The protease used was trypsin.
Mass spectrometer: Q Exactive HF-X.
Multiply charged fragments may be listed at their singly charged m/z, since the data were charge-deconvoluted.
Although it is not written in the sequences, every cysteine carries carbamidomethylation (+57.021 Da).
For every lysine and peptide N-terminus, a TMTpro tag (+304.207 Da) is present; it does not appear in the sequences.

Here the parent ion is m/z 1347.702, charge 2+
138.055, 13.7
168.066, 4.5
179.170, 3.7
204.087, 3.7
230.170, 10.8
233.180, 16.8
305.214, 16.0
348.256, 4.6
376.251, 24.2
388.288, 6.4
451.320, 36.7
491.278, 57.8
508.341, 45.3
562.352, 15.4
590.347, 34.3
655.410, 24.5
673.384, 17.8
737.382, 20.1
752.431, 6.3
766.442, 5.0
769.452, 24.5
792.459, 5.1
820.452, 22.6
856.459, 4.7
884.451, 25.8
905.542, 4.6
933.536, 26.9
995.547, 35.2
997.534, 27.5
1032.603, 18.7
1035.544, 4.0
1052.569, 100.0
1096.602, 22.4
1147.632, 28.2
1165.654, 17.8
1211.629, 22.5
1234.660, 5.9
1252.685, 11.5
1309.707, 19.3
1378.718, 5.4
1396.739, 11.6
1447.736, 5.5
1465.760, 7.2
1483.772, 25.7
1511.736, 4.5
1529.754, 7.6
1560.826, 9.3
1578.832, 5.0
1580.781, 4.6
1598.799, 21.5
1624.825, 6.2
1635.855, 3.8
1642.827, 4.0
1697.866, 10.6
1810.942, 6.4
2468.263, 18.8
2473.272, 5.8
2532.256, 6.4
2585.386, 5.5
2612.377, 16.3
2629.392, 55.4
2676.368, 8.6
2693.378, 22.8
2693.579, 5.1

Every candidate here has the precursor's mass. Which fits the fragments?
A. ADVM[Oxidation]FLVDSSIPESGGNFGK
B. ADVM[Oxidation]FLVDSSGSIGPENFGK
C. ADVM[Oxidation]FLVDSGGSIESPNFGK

B, namely ADVM[Oxidation]FLVDSSGSIGPENFGK. Matched ions (b and y): 18 for A, 24 for B and 17 for C.

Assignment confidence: near certain, 99%
Matched peaks:
mz,ion
305.214,tag ion
348.256,a1
376.251,b1
451.320,y1
491.278,b2
508.341,y2
562.352,a3
590.347,b3
655.410,y3
673.384,b4-CH4SO
737.382,b4
752.431,y4-NH3
769.452,y4
820.452,b5-CH4SO
856.459,a5
884.451,b5
933.536,b6-CH4SO
995.547,y6
997.534,b6
1032.603,b7-CH4SO
1035.544,y7-NH3
1052.569,y7
1096.602,b7
1147.632,y8-H2O
1165.654,y8
1211.629,b8
1234.660,b9-CH4SO
1252.685,y9
1309.707,y10
1378.718,y11-H2O
1396.739,y11
1465.760,y12-H2O
1483.772,y12
1511.736,b12-H2O
1529.754,b12
1578.832,b13-CH4SO
1580.781,y13-H2O
1598.799,y13
1624.825,b13-H2O
1635.855,b14-CH4SO
1642.827,b13
1697.866,y14
1810.942,y15